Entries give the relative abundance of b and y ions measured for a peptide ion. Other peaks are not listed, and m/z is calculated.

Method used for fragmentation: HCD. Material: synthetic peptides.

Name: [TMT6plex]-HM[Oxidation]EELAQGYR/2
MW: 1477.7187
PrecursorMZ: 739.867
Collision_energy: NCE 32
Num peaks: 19
175.119 66 y1
367.229 100 b1
395.204 19 y3
443.221 12 b5++
514.265 12 b2
523.262 12 y4
571.279 15 b8++
594.299 7 y5
643.307 13 b3
707.383 61 y6
772.350 23 b4
836.426 39 y7
885.434 14 b5
956.471 25 b6
965.469 31 y8
1084.529 12 b7
1112.504 28 y9
1141.551 13 b8
1304.614 17 b9

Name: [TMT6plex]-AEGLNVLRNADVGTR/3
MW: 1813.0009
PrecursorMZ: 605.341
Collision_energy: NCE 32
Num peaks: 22
175.119 18 y1
301.207 4 b1
333.188 3 y3
430.250 6 b2
432.257 98 y4
487.271 4 b3
501.278 1 y9++
541.830 7 b8++
547.283 3 y5
598.851 3 b9++
600.355 8 b4
618.321 3 y6
634.370 2 b10++
691.883 100 b11++
692.886 17 y13++
714.398 9 b5
732.363 5 y7
741.417 4 b12++
757.408 2 y14++
769.928 6 b13++
813.467 5 b6
820.452 5 b14++

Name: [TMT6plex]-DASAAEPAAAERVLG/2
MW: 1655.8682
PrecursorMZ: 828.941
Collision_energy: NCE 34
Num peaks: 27
189.123 3 y2
288.192 1 y3
345.197 68 b1
416.234 28 b2
444.293 30 y4
503.266 34 b3
573.336 5 y5
574.303 38 b4
644.373 8 y6
645.341 44 b5
685.349 43 b12++
715.410 7 y7
734.883 12 b13++
774.383 100 b6
786.447 4 y8
791.425 19 b14++
871.436 4 b7
883.500 93 y9
942.473 13 b8
1012.542 12 y10
1013.510 14 b9
1083.579 15 y11
1084.547 10 b10
1154.616 11 y12
1213.590 5 b11
1241.648 16 y13
1312.686 28 y14

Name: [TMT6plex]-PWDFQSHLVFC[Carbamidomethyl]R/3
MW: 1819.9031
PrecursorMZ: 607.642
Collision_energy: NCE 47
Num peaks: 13
175.119 27 y1
327.223 1 b1
335.150 7 y2
482.218 15 y3
513.302 11 b2
581.286 26 y4
628.329 100 b3
694.370 23 y5
775.398 14 b4
831.429 5 y6
903.456 10 b5
918.461 6 y7
990.488 6 b6

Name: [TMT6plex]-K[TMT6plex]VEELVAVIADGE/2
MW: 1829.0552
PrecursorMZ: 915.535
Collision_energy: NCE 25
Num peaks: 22
205.082 2 y2
320.109 3 y3
391.146 5 y4
504.230 13 y5
578.871 16 b6++
587.428 1 b1
603.298 4 y6
614.389 44 b7++
663.924 100 b8++
674.336 3 y7
686.497 1 b2
720.466 65 b9++
755.984 32 b10++
813.498 58 b11++
815.539 1 b3
842.008 13 b12++
944.582 1 b4
1057.666 3 b5
1156.734 6 b6
1227.771 5 b7
1326.840 7 b8
1439.924 2 b9

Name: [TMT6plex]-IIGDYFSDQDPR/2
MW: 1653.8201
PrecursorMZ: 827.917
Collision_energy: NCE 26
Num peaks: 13
175.119 3 y1
272.172 100 y2
343.254 6 b1
456.338 4 b2
515.257 5 y4
628.387 8 b4
791.450 2 b5
938.518 2 b6
1027.448 3 y8
1140.578 6 b8
1199.496 1 y10
1312.580 2 y11
1383.663 39 b10

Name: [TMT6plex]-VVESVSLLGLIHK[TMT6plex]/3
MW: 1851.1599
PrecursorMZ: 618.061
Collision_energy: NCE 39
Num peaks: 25
257.171 66 y2++
313.713 16 y3++
329.239 8 b1
370.255 5 y4++
376.276 67 y1
398.766 12 y5++
428.307 8 b2
455.308 6 y6++
511.850 1 y7++
513.335 100 y2
555.366 1 y8++
557.350 17 b3
626.419 30 y3
644.382 22 b4
739.503 6 y4
743.450 17 b5
796.524 28 y5
830.482 40 b6
909.608 7 y6
943.566 18 b7
1056.650 7 b8
1109.724 1 y8
1113.672 18 b9
1226.756 4 b10
1339.840 1 b11

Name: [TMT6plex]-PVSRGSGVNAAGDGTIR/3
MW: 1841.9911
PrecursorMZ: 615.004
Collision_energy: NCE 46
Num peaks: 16
175.119 85 y1
288.203 7 y2
426.291 22 b2
446.272 100 y4
485.288 11 b8++
513.323 8 b3
542.309 38 b9++
577.828 12 b10++
618.321 13 y6
641.857 7 b12++
689.358 17 y7
699.370 29 b13++
727.881 9 b14++
760.395 14 y8
870.500 8 b7
874.438 7 y9